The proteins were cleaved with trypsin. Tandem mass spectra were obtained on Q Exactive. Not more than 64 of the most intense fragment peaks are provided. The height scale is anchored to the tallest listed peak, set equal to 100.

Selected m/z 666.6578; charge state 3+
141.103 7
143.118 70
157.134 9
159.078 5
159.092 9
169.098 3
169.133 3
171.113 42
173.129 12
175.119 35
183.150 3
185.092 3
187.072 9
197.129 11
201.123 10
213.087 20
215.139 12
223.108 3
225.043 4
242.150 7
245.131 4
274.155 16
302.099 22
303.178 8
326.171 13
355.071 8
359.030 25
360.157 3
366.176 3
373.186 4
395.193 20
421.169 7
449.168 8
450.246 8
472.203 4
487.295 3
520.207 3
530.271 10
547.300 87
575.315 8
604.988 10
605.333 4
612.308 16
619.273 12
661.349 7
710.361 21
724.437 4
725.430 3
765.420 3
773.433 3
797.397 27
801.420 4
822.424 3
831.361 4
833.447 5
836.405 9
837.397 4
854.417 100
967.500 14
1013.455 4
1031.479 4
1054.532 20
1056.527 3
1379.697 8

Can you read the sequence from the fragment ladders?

With m/z 666.6578 and charge 3+, the precursor has a neutral mass of 1996.952 Da.

The y ladder begins at 19.018 (water plus a proton) and is read from the C-terminus:
y1 175.119: +156.101 = R
y2 303.178: +128.059 = Q
y3 450.246: +147.068 = F
y4 547.300: +97.054 = P
y5 710.361: +163.061 = Y
y6 797.397: +87.036 = S
y7 854.417: +57.020 = G
y8 967.500: +113.083 = L/I
y9 1054.532: +87.032 = S
y? 1379.697: +325.165 = a gap, not read here
Intact peptide (MH+) less the final y ion: 618.26 = a gap, not read here

We read the b series from the N-terminus, starting from a proton (1.007):
b2 171.113: +170.106 = tentatively A + V, or G + L/I, order unknown
b3 242.150: +71.037 = A
b5 472.203: +230.053 = perhaps D + D
b6 619.273: +147.070 = F
b8 831.361: +212.088 = tentatively D + P, order unknown
b10 1031.479: +200.118 = tentatively L/I + S, or T + V, order unknown

Given the precursor mass, the b ion at 831.361 and the y ion at 1054.532 break bonds that are 113.07 apart: L/I

Together the steps give [gap 170.106]A[gap 230.053]F[gap 212.088]LSLGSYPFQR, with each open stretch written as its mass. Leu and Ile weigh the same, so both are written L.

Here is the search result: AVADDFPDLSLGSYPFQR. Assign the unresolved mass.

- AV: calculated 170.106, observed 170.106
- DD: calculated 230.054, observed 230.053
- PD: calculated 212.080, observed 212.088
The peptide's calculated mass is 1996.953 Da.

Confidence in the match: 0.99
Peak annotations: 175.119 is y1 +R, 303.178 is y2 +Q, 450.246 is y3 +F, 547.300 is y4 +P, 274.155 is y4++, 710.361 is y5 +Y, 797.397 is y6 +S, 854.417 is y7 +G, 967.500 is y8 +L, 1054.532 is y9 +S, 1379.697 is y12 +PDL, 171.113 is b2 +AV, 242.150 is b3 +A, 472.203 is b5 +DD, 619.273 is b6 +F, 831.361 is b8 +PD, 1031.479 is b10 +LS, 530.271 is y4-NH3, 836.405 is y7-H2O, 837.397 is y7-NH3, 1013.455 is b10-H2O, 143.118 is a2, 159.078 is internal AD-CO, 173.129 is internal LS-CO, 185.092 is internal PD-CO, 187.072 is internal AD, 201.123 is internal LS, 213.087 is internal PD, 245.131 is internal FP, 302.099 is internal ADD, 326.171 is internal PDL, 360.157 is internal DFP, 373.186 is internal PFQ, 449.168 is internal ADDF